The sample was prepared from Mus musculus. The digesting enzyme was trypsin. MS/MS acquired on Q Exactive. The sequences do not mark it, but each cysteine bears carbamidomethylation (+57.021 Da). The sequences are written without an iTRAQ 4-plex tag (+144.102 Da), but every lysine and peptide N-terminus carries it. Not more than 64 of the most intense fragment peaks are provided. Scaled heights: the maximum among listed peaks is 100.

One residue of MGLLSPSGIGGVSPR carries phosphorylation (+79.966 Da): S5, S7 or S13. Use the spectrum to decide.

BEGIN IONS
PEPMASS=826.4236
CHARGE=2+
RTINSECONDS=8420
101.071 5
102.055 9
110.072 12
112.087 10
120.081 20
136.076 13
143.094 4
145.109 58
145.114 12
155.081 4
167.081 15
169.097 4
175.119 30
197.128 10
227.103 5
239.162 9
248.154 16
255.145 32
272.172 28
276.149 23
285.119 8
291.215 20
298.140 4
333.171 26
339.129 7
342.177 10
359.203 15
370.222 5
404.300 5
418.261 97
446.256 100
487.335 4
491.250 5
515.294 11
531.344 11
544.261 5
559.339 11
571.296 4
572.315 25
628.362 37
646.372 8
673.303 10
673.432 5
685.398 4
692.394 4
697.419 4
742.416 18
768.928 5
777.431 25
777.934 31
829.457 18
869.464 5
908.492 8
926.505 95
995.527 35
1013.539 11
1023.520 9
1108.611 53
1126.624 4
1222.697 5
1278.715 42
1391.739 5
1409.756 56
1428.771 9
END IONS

S5 bears the modification, and the peptide is MGLLS[Phospho]PSGIGGVSPR. Agreement with y9+ at 829.457 and y10+ at 926.505 is found for S5 but not for S7. Ion(s) y6+ at 572.315, y8+ at 742.416 and y10+ at 926.505: match for S5, no match for S13.

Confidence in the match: 99%
Ion assignments:
- imm(R-NH3), 112.087
- whole tag, 145.109
- y1+, 175.119
- a1+, 248.154
- y2-NH3+, 255.145
- y2+, 272.172
- b1+, 276.149
- b2+, 333.171
- y3-NH3+, 342.177
- y3+, 359.203
- a3+, 418.261
- b3+, 446.256
- y5+, 515.294
- a4+, 531.344
- b4+, 559.339
- y6+, 572.315
- b5-H3PO4+, 628.362
- y7+, 685.398
- y8+, 742.416
- prec-H3PO4++, 777.431
- prec-H3PO4++ iso1, 777.934
- y9+, 829.457
- b8-H3PO4+, 869.464
- y10-H2O+, 908.492
- y10+, 926.505
- y11-H3PO4+, 995.527
- y12-H3PO4+, 1108.611
- y14-H3PO4+, 1278.715